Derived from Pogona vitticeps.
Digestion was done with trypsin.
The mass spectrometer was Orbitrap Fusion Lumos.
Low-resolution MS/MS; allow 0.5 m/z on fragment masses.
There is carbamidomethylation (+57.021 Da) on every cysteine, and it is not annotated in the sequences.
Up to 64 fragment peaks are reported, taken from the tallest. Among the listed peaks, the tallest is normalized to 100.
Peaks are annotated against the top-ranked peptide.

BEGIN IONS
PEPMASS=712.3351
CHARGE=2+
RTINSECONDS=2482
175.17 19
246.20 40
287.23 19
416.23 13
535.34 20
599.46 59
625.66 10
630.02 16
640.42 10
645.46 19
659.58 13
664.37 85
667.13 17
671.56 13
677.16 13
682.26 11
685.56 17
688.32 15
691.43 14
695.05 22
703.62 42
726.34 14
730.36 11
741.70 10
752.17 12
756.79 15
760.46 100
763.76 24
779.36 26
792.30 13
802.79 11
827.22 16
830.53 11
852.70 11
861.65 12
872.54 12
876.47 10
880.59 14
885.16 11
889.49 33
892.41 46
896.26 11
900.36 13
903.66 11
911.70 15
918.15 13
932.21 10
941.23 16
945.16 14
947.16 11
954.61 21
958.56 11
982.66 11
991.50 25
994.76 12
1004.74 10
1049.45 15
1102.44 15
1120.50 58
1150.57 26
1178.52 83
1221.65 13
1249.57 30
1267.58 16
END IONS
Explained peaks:
ion	m/z
y1	175.17
y2	246.20
b2-NH3	287.23
b3-NH3	416.23
y4	535.34
b5	645.46
y5	664.37
precursor-H2O++	703.62
b6	760.46
y6	779.36
b7-NH3	872.54
b7	889.49
y7	892.41
y8	991.50
b8	1049.45
y9	1120.50
a9	1150.57
b9	1178.52
b10	1249.57
Best match: FREVLDECEAR (99%)
PTMs: only the fixed ones | Molecular formula: C59H94N18O21S | Mass error: -0.4 ppm | Source protein: Cytochrome b-c1 complex subunit 6 (UQCRH, A0ABM5G7Q4) | Location: 43-53 | Precursor neutral mass: 1422.656 Da